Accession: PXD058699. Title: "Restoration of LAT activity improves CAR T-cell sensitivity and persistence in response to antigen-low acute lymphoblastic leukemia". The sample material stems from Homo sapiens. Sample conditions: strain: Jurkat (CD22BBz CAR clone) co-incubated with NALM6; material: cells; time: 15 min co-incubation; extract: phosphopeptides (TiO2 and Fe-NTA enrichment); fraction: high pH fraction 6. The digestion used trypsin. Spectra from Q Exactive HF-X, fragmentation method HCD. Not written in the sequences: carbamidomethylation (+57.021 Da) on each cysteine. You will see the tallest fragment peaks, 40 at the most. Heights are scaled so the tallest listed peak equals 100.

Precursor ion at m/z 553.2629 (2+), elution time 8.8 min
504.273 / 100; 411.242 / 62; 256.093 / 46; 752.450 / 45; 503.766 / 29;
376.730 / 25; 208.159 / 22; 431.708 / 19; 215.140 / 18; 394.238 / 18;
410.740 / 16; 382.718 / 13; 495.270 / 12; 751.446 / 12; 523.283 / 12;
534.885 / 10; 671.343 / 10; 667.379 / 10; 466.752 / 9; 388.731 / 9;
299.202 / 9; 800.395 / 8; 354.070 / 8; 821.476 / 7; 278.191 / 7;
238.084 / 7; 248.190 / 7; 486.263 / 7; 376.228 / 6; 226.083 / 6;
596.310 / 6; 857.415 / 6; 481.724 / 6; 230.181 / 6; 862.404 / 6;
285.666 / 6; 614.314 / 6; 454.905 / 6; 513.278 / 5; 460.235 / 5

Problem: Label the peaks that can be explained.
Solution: y2 = 208.159 | y3 = 394.238 | y4 = 523.283 | y6 = 752.450 | y6 2+ = 376.730 | y7 2+ = 460.235 | b3 = 354.070 | y3-H2O = 376.228 | y7-H3PO4 = 821.476 | y7-H3PO4 2+ = 411.242 | b3-H3PO4 = 256.093 | b6-H3PO4 = 614.314 | b7-H3PO4 = 800.395 | b8-H3PO4 = 857.415 | parent-H3PO4 2+ = 504.273 | internal-PK(+4.03) = 230.181

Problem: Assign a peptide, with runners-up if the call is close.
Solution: GES(+79.97)PK(+4.03)EWGK(+4.03)
Assignment confidence: 99%